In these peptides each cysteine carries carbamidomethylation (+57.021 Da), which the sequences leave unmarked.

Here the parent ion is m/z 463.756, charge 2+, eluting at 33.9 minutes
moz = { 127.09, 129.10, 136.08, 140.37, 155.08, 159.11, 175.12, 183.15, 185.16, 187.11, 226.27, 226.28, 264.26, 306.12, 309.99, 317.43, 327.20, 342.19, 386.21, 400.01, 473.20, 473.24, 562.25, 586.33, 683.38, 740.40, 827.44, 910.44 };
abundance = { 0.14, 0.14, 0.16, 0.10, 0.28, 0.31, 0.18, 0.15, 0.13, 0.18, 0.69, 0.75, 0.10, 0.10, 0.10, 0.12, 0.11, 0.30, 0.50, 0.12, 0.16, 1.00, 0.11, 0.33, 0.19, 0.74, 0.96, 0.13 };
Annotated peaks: y(5) = 473.24, y(9) = 827.44, y(8) = 740.40, y(4) = 386.21, y(6) = 586.33, a(2) = 159.11, y(7)++ = 342.19, GP internal = 155.08, y(7) = 683.38, b(2) = 187.11, y(1) = 175.12, GP-CO internal = 127.09
Top candidate: VSGPLSGPGR, 0.99
Modified residues: none; Theoretical neutral mass: 925.4981 Da; Share of listed intensity explained: 62%; Bonds covered: 7 of 9; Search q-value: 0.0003; Protein's organism: Chlamydomonas reinhardtii; Precursor neutral mass: 925.497 Da; Order not fixed by the main ion series: G7-G9

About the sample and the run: Species in the dataset: Synechocystis sp. PCC 6803 and Chlamydomonas reinhardtii. Cleaved with trypsin. Peptide fragmentation: HCD.